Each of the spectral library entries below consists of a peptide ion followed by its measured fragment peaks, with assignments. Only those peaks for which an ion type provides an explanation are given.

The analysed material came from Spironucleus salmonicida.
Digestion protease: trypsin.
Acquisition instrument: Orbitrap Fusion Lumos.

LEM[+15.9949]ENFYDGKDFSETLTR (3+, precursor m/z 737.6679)
[120.080,14] (Imm-F) / [215.138,82] (a2) / [243.133,46] (b2) / [259.074,27] (int. EM[+15.9949]-H2O) / [277.084,25] (int. EM[+15.9949]) /
[391.127,24] (int. M[+15.9949]EN) / [490.298,46] (y4) / [577.293,48] (y10^2) / [619.339,34] (y5) / [634.807,39] (y11^2) /
[706.371,69] (y6) / [716.337,64] (y12^2) / [789.873,30] (y13^2) / [790.375,32] (y13^2 13C) / [846.892,57] (y14^2) /
[853.439,63] (y7) / [911.413,38] (y15^2) / [911.917,57] (y15^2 13C) / [952.932,34] (y16-CH4SO^2) / [953.435,64] (y16-CH4SO^2 13C) /
[968.465,100] (y8) / [984.934,54] (y16^2) / [985.431,97] (y16^2 13C) / [1049.453,25] (y17^2) / [1153.580,41] (y10) /
[1268.609,38] (y11) / [1431.678,20] (y12)
Confidence: very strong

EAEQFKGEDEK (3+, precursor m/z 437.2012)
[120.081,10] (Imm-F) / [129.102,98] (y1-H2O) / [130.086,25] (y1-NH3) / [147.113,36] (y1) / [183.076,39] (b2-H2O) /
[258.145,68] (y2-H2O) / [276.155,70] (y2) / [312.118,12] (b3-H2O) / [353.174,12] (y6^2) / [391.181,11] (y3) /
[426.708,22] (y7^2) / [430.193,24] (int. KGED) / [481.732,23] (y8-H2O^2) / [482.228,56] (y8-NH3^2) / [577.245,100] (y5) /
[705.340,13] (y6)
Confidence: very strong